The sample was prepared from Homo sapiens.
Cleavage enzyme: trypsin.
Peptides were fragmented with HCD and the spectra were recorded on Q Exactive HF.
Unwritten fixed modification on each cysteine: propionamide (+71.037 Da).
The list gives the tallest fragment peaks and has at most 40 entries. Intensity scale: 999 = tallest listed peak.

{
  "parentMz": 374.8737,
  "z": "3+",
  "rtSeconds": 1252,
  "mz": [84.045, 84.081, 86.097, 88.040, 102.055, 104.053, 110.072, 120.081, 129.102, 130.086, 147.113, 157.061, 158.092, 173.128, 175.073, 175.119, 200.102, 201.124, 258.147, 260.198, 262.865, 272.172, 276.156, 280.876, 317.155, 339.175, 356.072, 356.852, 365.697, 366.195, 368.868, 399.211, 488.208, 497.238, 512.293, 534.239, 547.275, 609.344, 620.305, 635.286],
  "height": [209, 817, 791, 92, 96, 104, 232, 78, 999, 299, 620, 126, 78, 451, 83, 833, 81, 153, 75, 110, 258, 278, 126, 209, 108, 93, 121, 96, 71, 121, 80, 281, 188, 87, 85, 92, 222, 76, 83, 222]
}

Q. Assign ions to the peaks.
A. y1+ +R (175.119); y3+ +SH (399.211); y4+ +L (512.293); y5+ +P (609.344); y1-NH3+ (158.092); b4-NH3+ (497.238); prec-H2O+++ (368.868); imm E-H2O (84.045); imm K-NH3 (84.081); imm L/I (86.097); imm E (102.055); imm H (110.072)

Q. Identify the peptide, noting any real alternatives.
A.
1. QQKEPLSHR (strong)